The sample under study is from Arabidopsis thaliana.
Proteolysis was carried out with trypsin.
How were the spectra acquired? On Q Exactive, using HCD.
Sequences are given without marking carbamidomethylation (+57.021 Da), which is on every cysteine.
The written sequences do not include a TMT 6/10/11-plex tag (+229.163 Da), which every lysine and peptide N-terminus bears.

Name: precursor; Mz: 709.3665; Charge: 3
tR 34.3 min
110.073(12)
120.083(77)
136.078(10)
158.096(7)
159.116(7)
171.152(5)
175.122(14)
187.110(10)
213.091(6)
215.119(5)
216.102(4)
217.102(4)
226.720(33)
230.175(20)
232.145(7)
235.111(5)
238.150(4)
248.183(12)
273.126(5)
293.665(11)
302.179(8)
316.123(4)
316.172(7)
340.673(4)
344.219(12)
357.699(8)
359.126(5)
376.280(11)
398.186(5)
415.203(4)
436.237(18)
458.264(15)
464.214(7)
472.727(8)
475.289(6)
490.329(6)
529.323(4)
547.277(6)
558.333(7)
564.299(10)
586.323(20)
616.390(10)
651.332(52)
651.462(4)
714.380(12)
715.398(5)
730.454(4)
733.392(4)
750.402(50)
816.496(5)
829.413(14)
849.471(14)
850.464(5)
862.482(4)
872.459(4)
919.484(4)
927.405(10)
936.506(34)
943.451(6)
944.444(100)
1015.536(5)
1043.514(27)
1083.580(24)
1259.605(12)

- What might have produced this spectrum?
  NNQQDDVFSVVSQGFGR
Reliability: secure, 99%
Other possibilities: -

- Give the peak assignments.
  120.083 is F immonium | 158.096 is y1-NH3 | 159.116 is int(SV-CO) | 175.122 is y1 | 187.110 is int(SV) | 215.119 is y2-NH3 | 216.102 is int(SQ) | 217.102 is int(FS-H2O) | 230.175 is whole tag | 232.145 is y2 | 235.111 is int(FS) | 273.126 is int(SQG) | 344.219 is b1 | 359.126 is int(QDD) | 436.237 is y4 | 458.264 is b2 | 547.277 is y5-NH3 | 558.333 is a3 | 564.299 is y5 | 586.323 is b3 | 651.332 is y6 | 714.380 is b4 | 750.402 is y7 | 829.413 is b5 | 849.471 is y8 | 850.464 is y8 iso1 | 919.484 is y9-NH3 | 936.506 is y9 | 944.444 is b6 | 1043.514 is b7 | 1083.580 is y10 | 1259.605 is b9-H2O

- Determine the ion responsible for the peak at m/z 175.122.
  The peak at m/z 175.122 is y1: the last residue (R), charge 1+.

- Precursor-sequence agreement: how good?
  Error +18.1 ppm vs. calculated m/z 709.3537.

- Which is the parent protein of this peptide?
  Probable ADP-ribosylation factor GTPase-activating protein AGD6 (AGD6, Q9M354), residues 244 to 260 (shared; other genes: 4).